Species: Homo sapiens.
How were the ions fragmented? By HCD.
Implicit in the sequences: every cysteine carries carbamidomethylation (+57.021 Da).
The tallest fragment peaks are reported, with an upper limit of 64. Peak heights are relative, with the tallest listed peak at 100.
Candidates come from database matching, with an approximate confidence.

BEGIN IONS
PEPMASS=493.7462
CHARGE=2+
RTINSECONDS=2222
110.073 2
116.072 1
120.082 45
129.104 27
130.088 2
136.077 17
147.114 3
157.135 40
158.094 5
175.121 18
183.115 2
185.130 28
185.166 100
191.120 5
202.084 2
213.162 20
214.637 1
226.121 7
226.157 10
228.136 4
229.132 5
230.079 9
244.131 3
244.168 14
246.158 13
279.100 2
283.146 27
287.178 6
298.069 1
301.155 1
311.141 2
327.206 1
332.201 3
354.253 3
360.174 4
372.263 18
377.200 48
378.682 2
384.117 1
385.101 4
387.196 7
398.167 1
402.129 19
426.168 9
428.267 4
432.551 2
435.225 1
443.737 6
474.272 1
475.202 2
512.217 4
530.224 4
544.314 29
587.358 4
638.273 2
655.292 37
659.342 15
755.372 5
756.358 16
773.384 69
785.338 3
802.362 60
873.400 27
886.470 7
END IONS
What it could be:
#1 IAFYDMAR (prob. 0.99)
Modified residues: none
Explained intensity: 47%
Backbone bonds with an ion: 6 of 7
Organism: Homo sapiens
Identified fragments:
802.36  y6
377.20  y3
120.08  immonium F
157.14  a2
655.29  y5
185.13  b2
873.40  y7
283.15  int. FY-CO
175.12  y1
136.08  immonium Y
246.16  y2
426.17  int. FYD
158.09  y1-NH3
229.13  y2-NH3
360.17  y3-NH3
332.20  b3
785.34  y6-NH3
279.10  int. YD
475.20  y4-NH3
311.14  int. FY